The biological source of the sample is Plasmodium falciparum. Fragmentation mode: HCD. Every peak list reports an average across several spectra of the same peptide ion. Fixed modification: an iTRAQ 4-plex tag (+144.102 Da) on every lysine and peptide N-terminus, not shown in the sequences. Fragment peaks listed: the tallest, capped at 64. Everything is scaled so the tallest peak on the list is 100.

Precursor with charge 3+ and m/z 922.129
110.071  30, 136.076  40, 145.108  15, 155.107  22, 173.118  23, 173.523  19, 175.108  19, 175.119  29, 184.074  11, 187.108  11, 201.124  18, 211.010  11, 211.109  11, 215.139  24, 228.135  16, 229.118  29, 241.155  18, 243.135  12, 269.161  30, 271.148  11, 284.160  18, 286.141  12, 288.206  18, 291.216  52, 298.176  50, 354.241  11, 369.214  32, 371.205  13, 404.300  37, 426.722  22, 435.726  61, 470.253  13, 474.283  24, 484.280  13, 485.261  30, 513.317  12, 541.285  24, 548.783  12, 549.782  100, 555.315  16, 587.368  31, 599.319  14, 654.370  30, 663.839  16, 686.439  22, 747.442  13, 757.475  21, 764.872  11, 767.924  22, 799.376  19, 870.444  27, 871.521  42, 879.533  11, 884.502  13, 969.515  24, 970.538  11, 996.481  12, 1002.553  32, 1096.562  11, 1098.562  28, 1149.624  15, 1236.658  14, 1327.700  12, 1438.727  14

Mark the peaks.
imm(H) at 110.071 | whole tag at 145.108 | y1 at 175.119 | internal LS at 201.124 | internal EV-H2O at 211.109 | internal EV at 229.118 | b4(2+) at 271.148 | y2 at 288.206 | b6(2+) at 371.205 | b7-H2O(2+) at 426.722 | b7(2+) at 435.726 | b3 at 470.253 | y3 at 474.283 | b8(2+) at 485.261 | b4 at 541.285 | b9(2+) at 549.782 | y4 at 587.368 | b10(2+) at 599.319 | b5 at 654.370 | b11(2+) at 663.839 | y5 at 686.439 | y6 at 757.475 | b13(2+) at 764.872 | b14-H2O(2+) at 799.376 | b7 at 870.444 | y7 at 871.521 | b8 at 969.515 | y8 at 1002.553 | b9 at 1098.562 | y9 at 1149.624 | y10 at 1236.658 | y12 at 1438.727

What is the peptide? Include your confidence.
STHALSEVEVESDSFMNAVLWLR 99%

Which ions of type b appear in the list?
b3, b4, b5, b6, b7, b8, b9, b10, b11 and b13.

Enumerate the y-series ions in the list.
y1, y2, y3, y4, y5, y6, y7, y8, y9, y10 and y12.

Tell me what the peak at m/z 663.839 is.
At m/z 663.839 the ion is b11(2+), which denotes the first 11 residues (STHALSEVEVE), charge 2+.